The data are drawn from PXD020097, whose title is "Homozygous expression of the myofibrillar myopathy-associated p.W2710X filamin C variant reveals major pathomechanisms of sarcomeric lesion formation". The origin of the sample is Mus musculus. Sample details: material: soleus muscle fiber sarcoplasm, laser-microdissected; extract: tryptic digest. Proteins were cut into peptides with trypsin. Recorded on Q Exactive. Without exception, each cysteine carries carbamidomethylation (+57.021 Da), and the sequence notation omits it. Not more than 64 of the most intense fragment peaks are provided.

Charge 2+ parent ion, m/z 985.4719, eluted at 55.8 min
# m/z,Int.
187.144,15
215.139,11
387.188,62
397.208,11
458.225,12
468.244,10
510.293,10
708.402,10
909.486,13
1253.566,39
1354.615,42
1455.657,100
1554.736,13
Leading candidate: TINSVTTDDDAEYTVVAR
How sure: 0.90
PTMs: none
Calculated mass: 1968.9276 Da
Share of listed intensity explained: 66%
Bonds covered: 6 of 17
Protein match: Titin (Ttn, A2ASS6)
Location: 33539-33556
Precursor neutral mass: 1968.929 Da
Residues whose order the peaks leave open: T1-I2, N3-S4, D8-E12, Y13-R18
Peak annotations: 187.144 -> a2; 215.139 -> b2; 708.402 -> y6; 1253.566 -> y11; 1354.615 -> y12; 1455.657 -> y13; 1554.736 -> y14